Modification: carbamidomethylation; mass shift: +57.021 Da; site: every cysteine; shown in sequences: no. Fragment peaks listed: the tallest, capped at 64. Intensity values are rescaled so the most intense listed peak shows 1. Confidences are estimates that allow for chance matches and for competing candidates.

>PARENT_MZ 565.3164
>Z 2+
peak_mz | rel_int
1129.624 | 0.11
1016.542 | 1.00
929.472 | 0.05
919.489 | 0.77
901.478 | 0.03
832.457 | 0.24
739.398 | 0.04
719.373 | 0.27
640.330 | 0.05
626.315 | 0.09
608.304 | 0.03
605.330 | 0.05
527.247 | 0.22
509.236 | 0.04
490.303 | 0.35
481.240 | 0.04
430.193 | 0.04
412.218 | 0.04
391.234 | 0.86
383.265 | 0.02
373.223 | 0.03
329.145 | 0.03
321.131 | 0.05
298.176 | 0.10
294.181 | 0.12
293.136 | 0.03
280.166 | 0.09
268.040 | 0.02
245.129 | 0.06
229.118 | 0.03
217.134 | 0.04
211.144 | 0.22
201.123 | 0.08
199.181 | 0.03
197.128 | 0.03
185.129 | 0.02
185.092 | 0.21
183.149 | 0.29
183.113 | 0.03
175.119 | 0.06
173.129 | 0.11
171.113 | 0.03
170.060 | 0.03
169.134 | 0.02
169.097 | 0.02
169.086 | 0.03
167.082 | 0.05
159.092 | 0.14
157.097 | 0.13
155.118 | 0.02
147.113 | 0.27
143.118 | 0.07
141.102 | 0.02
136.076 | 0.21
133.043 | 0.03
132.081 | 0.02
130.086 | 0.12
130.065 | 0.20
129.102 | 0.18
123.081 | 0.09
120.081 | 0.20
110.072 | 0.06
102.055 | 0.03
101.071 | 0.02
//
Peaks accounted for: 120.081 immonium F; 129.102 y1-18; 130.086 y1-17; 147.113 y1; 157.097 int PS-28; 167.082 int PS-18; 169.134 int VP-28; 173.129 int SL-28; 183.113 int SL-18; 183.149 a2; 185.092 int PS; 197.128 int VP; 201.123 int SL; 211.144 b2; 217.134 int PF-28; 245.129 int PF; 280.166 b3-18; 294.181 y2; 298.176 b3; 329.145 int NDV; 373.223 y3-18; 391.234 y3; 412.218 int PSLN; 430.193 int SLND; 490.303 y4; 527.247 int PSLND; 605.330 y5; 626.315 int PSLNDV; 640.330 b6; 719.373 y6; 739.398 b7; 832.457 y7; 901.478 y8-18; 919.489 y8; 1016.542 y9; 1129.624 p
Call: LPSLNDVPFK, 99%
Elemental formula: C53H84N12O15
Calculated mass: 1128.6179 Da
Mass error: +0.3 ppm
Explained intensity: 82%
Backbone bonds with an ion: 9 of 9
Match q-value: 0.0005
Neutral mass: 1128.618 Da

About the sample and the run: The material is from Nicotiana benthamiana. Recorded for this sample: material: leaf; extract: streptavidin-enriched biotinylated proteins; treatment: biotin labelling; method: Q Exactive HF, top7; pooled peak list. Proteins were digested with trypsin. Note that fragments of known charge are reported as if singly charged.